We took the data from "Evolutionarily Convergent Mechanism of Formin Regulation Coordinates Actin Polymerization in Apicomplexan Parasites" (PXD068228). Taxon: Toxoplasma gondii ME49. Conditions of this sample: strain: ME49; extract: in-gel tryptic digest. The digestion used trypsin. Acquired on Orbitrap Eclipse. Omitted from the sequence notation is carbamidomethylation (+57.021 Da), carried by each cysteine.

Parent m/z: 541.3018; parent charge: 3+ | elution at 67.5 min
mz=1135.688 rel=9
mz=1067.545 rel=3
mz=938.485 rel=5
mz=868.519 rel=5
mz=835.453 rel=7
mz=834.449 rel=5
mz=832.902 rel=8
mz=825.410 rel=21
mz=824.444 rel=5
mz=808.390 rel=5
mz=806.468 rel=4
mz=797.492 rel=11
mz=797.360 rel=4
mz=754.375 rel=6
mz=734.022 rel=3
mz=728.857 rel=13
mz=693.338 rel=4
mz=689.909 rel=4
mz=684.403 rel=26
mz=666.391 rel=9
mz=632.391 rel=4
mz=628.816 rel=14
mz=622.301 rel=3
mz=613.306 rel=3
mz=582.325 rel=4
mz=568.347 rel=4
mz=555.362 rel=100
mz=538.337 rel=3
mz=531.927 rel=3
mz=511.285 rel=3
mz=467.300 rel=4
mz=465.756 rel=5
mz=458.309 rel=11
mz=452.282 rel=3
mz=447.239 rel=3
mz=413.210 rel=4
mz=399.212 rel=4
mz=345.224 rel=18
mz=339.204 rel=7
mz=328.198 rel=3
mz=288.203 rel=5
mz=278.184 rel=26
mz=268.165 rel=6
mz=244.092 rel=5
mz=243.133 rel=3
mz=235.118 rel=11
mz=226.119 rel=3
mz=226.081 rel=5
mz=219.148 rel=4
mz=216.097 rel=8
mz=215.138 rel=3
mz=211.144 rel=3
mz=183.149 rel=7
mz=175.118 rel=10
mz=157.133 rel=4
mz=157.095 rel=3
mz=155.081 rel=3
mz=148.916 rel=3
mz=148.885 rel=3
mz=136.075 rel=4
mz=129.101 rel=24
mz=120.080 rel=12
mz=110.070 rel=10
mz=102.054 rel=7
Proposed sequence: NEDKPGLALEPIGLR
Reliability: secure
Formula: C71H120N20O23
Theoretical neutral mass: 1620.8835 Da
Mass error: +0.0 ppm
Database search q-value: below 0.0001
From protein: Uncharacterized protein (TGME49_257030, S8GL28)
Identified fragments:
- Imm-E, 102.054
- internal PG, 155.081
- y1, 175.118
- internal PI-CO, 183.149
- internal PI, 211.144
- internal LE-CO, 215.138
- a2, 216.097
- b2-H2O, 226.081
- internal LE, 243.133
- b2, 244.092
- internal PGL, 268.165
- y5(2+), 278.184
- y2, 288.203
- y3-NH3, 328.198
- internal PGLA, 339.204
- y3, 345.224
- b8(2+), 413.210
- y4, 458.309
- y5-NH3, 538.337
- y5, 555.362
- y11(2+), 568.347
- y12(2+), 632.391
- y6-H2O, 666.391
- y6, 684.403
- y13(2+), 689.909
- b7, 754.375
- y7, 797.492
- b8-NH3, 808.390
- b8, 825.410
- y8, 868.519
- b9, 938.485
- b10, 1067.545
- y11, 1135.688